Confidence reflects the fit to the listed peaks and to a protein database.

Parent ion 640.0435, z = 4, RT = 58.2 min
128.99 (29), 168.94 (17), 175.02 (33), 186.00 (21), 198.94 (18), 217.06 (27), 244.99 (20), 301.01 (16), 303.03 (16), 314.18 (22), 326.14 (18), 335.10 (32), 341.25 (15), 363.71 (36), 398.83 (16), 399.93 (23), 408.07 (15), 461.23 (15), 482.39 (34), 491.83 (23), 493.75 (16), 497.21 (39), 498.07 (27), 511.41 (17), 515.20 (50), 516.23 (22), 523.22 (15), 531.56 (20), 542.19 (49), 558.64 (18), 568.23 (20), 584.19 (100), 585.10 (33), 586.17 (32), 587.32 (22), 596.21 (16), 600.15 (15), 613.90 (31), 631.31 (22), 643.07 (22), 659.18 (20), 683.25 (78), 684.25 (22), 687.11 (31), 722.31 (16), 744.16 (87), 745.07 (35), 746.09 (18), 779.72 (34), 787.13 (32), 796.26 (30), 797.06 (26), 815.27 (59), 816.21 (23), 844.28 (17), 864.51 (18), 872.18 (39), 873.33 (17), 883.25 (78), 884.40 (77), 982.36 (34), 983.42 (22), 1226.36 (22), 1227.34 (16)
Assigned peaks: y5 584.19; b7 744.16; y6 683.25; y8 883.25; b8 815.27; b4 515.20; b9 or y16 2+ 872.18; y4 497.21; b7 iso1 745.07; y9 982.36; y5 iso1 585.10; y1 175.02; b6 687.11; y11 2+ 613.90; y7 796.26; a1 128.99; b8 iso1 816.21; y9 2+ or b10-H2O 2+ 491.83; b3 399.93; y6 iso1 684.25; y11 1226.36; b4 iso1 516.23; y9 iso1 983.42; b5-H2O 568.23; a6 659.18; a9 844.28; y13 2+ 722.31; y11 iso1 1227.34; y2 303.03; y7 2+ 398.83; b8 2+ 408.07
Candidate peptides:
1. RQDDATGAGQDSEN(deam)EVSLVSGHQR (confidence 0.90)
Modified residues: deamidation on N14
Elemental formula: C100H161N35O44
Precursor error: +0.5 ppm
Intensity explained: 57%
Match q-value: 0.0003
Source protein: Ankyrin-1 (ANK1, P16157)
Neutral mass: 2556.145 Da
Stretches of unproven order: R1-D3, A5-T6, G9-D11, S12-E13, N14-E15, G21-H22

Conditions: Derived from Homo sapiens. Sample details: run type: fraction series; material: subcutaneous adipose tissue; fraction: gel slice 1. Peptides were produced with trypsin as the protease. Measured on Orbitrap Fusion Lumos. Low-resolution MS/MS; allow 0.5 m/z on fragment masses.